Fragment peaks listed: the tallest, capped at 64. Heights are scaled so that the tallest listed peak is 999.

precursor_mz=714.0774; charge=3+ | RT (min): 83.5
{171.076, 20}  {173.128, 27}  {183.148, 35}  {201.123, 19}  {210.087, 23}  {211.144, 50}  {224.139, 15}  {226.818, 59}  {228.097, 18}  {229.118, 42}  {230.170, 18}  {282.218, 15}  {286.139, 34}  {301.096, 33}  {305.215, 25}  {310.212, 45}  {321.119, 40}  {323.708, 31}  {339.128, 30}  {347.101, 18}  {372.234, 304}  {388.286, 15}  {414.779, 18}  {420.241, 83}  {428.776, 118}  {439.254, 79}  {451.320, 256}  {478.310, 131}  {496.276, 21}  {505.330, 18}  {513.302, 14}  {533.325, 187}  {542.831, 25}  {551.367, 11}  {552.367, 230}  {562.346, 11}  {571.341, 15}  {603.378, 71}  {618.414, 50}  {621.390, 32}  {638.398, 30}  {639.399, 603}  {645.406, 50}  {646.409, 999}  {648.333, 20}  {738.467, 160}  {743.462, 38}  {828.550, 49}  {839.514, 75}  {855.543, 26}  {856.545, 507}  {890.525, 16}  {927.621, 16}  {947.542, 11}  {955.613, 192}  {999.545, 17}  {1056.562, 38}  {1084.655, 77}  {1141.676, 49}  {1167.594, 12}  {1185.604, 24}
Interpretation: (+304.21)-DLLPLVEGC(+57.02)TVSTK(+304.21) (prob. 99%)
Mods: a TMTpro tag on the N-terminus, carbamidomethylation on C9 and a TMTpro tag on K14
Chemical formula: C82[13C]14H164N18[15N]4O29S
Theoretical neutral mass: 2139.2106 Da
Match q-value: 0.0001
Neutral mass: 2139.210 Da
What each peak is:
173.128: internal-TV-CO
183.148: internal-LP-CO
201.123: internal-TV
211.144: internal-LP
229.118: internal-VE
286.139: internal-VEG
305.215: intact tag
310.212: internal-PLV
347.101: internal-EGC(+57.02)
420.241: b1
439.254: internal-PLVE
451.320: y1
496.276: internal-PLVEG
505.330: a2
533.325: b2
552.367: y2
618.414: a3
621.390: y3-H2O
639.399: y3
646.409: b3
738.467: y4
743.462: b4
828.550: a5
839.514: y5
856.545: b5
927.621: a6
955.613: b6
999.545: y6
1056.562: y7
1084.655: b7
1141.676: b8
1167.594: y8-H2O
1185.604: y8

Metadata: Enzymatic digestion was performed using trypsin. For these measurements the instrument was Orbitrap Fusion Lumos.